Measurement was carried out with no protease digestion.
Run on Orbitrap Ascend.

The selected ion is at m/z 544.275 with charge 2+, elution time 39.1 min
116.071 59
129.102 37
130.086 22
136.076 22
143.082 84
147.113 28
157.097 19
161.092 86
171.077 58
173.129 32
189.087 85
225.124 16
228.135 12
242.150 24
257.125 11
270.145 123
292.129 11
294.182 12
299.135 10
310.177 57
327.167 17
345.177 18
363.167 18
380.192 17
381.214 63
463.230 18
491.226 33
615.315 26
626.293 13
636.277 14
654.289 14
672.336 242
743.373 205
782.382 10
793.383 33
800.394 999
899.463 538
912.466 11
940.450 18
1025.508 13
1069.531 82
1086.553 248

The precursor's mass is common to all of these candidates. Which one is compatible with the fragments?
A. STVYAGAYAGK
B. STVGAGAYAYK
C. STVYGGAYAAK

The answer is B. How many b and y ions does each candidate match? 4 for A, 10 for B and 4 for C.

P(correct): 99%
Fragment ions: 147.113 [y1 +K] | 310.177 [y2 +Y] | 381.214 [y3 +A] | 615.315 [y5 +AY] | 672.336 [y6 +G] | 743.373 [y7 +A] | 800.394 [y8 +G] | 899.463 [y9 +V] | 189.087 [b2 +ST] | 345.177 [b4 +VG] | 129.102 [y1-H2O] | 130.086 [y1-NH3] | 171.077 [b2-H2O] | 270.145 [b3-H2O] | 327.167 [b4-H2O] | 161.092 [a2] | 157.097 [VG internal] | 228.135 [VGA internal] | 257.125 [GAGA internal] | 292.129 [GAY internal] | 363.167 [AGAY internal] | 136.076 [Imm-Y]